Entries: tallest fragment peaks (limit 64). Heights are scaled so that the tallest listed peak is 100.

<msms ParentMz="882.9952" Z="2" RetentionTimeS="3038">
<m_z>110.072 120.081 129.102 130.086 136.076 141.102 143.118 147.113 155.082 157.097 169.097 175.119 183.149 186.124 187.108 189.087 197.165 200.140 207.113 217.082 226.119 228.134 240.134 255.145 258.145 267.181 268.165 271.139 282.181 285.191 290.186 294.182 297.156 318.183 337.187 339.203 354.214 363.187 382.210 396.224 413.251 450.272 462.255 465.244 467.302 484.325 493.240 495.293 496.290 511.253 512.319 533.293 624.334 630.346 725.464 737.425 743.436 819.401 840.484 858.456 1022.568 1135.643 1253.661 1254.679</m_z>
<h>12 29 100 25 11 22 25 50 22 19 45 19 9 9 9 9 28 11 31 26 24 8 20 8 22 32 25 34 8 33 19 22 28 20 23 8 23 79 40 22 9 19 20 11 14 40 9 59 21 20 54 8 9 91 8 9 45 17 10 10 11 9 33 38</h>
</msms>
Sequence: KGVNLPGAAVDLPAVSEK
Confidence: 0.99
Molecular formula: C78H133N21O25
Matched intensity: 69%
Cleavages seen: 11 of 17
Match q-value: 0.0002
Species: Homo sapiens
Ions assigned: 129.10 -> y1-H2O; 630.35 -> y6; 363.19 -> y3; 495.29 -> b5-NH3; 512.32 -> b5; 147.11 -> y1; 169.10 -> b2-NH3; 743.44 -> y7; 484.33 -> a5; 382.21 -> b4-NH3; 271.14 -> int(GVN); 285.19 -> b3; 1253.66 -> y13; 267.18 -> b3-H2O; 297.16 -> int(PGAA); 217.08 -> int(SE); 130.09 -> y1-NH3; 268.17 -> b3-NH3; 226.12 -> int(PGA); 396.22 -> b9-NH3++; 258.15 -> y2-H2O; 155.08 -> int(PG); 462.26 -> y4; 511.25 -> int(PGAAVD); 157.10 -> int(GV); 1022.57 -> b11; 200.14 -> int(NL-CO); 858.46 -> y8; 189.09 -> int(SE-CO); 186.12 -> b2; 1135.64 -> b12; 737.43 -> b8; 187.11 -> int(VS); 282.18 -> int(LPA); 533.29 -> y5; 339.20 -> int(LPGA); 228.13 -> int(NL)

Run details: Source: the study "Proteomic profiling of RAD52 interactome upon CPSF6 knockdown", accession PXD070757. Taxon: Homo sapiens. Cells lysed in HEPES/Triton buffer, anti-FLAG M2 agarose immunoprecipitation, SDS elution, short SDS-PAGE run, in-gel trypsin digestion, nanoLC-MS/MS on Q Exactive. Conditions of this sample: strain: HEK293T; material: cells; genotype: control shRNA; treatment: RAD52-FLAG bait; extract: anti-FLAG immunoprecipitation. The protease here was trypsin. The instrument was Q Exactive, and the fragmentation method was HCD.